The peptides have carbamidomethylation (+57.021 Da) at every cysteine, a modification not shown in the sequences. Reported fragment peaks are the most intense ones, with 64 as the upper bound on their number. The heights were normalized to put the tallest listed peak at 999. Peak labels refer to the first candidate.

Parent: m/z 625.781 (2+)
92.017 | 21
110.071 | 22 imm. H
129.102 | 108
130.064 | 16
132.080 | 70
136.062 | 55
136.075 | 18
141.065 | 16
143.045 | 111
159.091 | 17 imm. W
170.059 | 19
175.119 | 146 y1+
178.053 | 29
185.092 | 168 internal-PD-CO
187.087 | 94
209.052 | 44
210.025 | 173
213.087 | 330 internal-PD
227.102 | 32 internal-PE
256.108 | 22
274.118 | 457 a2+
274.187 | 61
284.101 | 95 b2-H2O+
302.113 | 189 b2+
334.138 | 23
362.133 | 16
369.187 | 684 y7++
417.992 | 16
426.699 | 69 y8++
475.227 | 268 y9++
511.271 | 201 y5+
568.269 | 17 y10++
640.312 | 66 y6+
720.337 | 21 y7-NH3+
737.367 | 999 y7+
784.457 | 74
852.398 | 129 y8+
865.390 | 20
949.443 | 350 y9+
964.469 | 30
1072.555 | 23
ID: DWPDPEGAAHR (high)
Bonds covered: 7 of 10; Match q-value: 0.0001; From protein: NAD-dependent aldehyde dehydrogenase (RAM_03975, A0A9R0NRG6); Observed mass: 1249.547 Da

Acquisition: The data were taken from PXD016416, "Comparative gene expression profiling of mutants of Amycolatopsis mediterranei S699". The sample was obtained from Amycolatopsis mediterranei S699. The sample: material: cells. Digestion protease: trypsin. Mass spectrometer: Q Exactive.